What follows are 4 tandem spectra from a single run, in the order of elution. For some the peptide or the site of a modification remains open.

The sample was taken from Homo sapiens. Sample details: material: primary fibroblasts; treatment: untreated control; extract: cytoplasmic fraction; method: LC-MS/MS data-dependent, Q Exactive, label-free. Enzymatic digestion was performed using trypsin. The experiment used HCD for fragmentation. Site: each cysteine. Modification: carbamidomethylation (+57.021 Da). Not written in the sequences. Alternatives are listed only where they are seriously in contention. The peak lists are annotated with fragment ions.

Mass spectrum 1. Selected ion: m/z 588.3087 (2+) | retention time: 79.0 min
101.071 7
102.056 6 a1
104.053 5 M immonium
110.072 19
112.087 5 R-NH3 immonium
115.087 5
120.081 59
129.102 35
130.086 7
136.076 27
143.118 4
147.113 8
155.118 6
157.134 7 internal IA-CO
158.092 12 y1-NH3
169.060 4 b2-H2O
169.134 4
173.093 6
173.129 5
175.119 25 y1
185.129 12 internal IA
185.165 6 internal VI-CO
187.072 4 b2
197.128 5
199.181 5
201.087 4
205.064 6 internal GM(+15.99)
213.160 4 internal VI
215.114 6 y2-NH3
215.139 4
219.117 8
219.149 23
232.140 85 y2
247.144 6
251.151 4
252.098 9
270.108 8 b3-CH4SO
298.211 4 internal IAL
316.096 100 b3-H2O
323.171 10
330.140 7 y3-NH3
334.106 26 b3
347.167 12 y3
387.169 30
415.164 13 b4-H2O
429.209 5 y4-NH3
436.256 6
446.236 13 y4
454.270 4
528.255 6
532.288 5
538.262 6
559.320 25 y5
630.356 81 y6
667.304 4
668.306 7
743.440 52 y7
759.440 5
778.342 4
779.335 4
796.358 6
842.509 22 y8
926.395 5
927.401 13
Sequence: EGM(+15.99)VIALVDGR
Match confidence: 99%

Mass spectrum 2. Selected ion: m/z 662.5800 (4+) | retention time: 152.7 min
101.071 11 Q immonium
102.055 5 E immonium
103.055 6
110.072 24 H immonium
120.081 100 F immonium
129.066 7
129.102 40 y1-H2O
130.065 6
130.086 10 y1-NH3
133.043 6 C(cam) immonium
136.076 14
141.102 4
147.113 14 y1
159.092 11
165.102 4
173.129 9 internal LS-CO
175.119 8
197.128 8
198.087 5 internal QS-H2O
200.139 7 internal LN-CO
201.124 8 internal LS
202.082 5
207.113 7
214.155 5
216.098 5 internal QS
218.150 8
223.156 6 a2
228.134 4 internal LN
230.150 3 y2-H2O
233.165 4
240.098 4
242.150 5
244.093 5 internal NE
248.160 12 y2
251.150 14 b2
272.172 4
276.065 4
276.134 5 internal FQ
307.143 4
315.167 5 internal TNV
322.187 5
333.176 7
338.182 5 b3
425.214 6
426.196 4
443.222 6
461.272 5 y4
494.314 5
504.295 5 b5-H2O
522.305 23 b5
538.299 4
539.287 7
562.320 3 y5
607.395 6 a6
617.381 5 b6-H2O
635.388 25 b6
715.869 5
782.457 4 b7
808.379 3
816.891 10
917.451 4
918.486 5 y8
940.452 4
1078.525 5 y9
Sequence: HLSLALFQSFETGHCLNETNVTK at M+1
Match confidence: 90%

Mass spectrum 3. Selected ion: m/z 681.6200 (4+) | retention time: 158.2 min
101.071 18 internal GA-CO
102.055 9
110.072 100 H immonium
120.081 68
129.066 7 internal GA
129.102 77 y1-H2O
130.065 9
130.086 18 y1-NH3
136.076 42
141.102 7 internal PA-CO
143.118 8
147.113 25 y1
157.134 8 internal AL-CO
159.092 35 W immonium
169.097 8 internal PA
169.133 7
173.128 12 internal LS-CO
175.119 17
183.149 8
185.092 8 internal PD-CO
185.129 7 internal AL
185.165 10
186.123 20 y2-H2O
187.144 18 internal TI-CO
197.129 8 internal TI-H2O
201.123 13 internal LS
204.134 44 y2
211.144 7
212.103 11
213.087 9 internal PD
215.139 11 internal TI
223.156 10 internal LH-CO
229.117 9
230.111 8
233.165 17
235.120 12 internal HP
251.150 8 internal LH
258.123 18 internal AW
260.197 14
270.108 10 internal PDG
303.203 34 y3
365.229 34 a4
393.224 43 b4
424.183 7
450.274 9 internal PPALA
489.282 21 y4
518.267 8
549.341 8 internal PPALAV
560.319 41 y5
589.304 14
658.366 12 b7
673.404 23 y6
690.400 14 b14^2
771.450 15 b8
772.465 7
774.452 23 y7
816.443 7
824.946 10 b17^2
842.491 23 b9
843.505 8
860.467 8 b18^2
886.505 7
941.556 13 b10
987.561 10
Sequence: AALHPPALAVLSHTPDGATQ(+0.98)TIAWVGK
Match confidence: 50%
Lower-ranked matches: AALHPPALAVLSHTPDGATQTIAWVGK at M+1 (confidence 50%)

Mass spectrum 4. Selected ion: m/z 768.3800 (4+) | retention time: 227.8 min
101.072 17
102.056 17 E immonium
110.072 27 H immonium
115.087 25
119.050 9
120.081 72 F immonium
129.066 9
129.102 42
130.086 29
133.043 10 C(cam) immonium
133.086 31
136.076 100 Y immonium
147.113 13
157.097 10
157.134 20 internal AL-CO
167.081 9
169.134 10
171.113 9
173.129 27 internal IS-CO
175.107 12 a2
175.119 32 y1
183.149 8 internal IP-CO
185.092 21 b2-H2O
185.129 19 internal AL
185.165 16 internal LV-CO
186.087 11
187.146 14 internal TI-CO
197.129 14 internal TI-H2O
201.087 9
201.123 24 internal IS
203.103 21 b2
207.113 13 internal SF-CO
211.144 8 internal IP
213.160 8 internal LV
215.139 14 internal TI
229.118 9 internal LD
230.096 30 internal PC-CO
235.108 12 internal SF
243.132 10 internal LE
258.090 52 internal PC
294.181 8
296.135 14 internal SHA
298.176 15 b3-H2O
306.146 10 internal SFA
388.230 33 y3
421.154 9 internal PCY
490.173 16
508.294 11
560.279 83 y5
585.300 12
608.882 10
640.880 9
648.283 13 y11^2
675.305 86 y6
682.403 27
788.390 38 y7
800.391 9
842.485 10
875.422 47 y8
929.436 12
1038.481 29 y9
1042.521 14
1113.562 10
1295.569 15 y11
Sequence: TTISFALEEYLVSHAIPCYSLDGDNVR
Match confidence: 90%